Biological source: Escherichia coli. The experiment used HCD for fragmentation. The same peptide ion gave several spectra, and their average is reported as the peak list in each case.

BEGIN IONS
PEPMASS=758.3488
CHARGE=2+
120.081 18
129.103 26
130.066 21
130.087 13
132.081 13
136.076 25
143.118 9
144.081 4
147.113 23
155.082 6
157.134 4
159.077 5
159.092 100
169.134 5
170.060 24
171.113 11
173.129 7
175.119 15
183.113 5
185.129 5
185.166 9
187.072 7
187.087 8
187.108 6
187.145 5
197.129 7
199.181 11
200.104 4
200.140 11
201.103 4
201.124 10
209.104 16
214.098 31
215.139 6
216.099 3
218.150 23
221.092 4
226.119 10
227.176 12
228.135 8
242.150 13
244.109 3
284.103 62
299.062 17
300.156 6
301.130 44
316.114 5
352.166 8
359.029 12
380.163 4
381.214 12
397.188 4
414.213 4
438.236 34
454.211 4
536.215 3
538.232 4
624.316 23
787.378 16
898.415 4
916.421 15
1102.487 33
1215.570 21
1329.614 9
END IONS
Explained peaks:
m/z 147.113: y1
m/z 218.150: y2
m/z 381.214: y3
m/z 438.236: y4
m/z 624.316: y5
m/z 787.378: y6
m/z 916.421: y7
m/z 1102.487: y9
m/z 1215.570: y10
m/z 1329.614: y11
m/z 301.130: b2
m/z 414.213: b3
m/z 129.103: y1-H2O
m/z 130.087: y1-NH3
m/z 200.140: y2-H2O
m/z 201.124: y2-NH3
m/z 898.415: y7-H2O
m/z 284.103: b2-NH3
m/z 397.188: b3-NH3
m/z 454.211: b4-NH3
m/z 143.118: int. LG-CO
m/z 159.077: int. GE-CO
m/z 171.113: int. LG
m/z 187.072: int. GE
m/z 221.092: int. GY
m/z 228.135: int. NL
m/z 244.109: int. WG
m/z 300.156: int. LGE
m/z 316.114: int. GEE
m/z 536.215: int. EYWG
m/z 136.076: immonium Y
m/z 159.092: immonium W
Proposed peptide: WNLGEEYWGYAK
Match probability: 0.99
Calculated monoisotopic mass: 1514.6830 Da; Matched intensity: 64%; Backbone bonds with an ion: 10 of 11; Source protein: Uncharacterized oxidoreductase YdhV (ydhV, P76192); Residues: 449-460; Species: Escherichia coli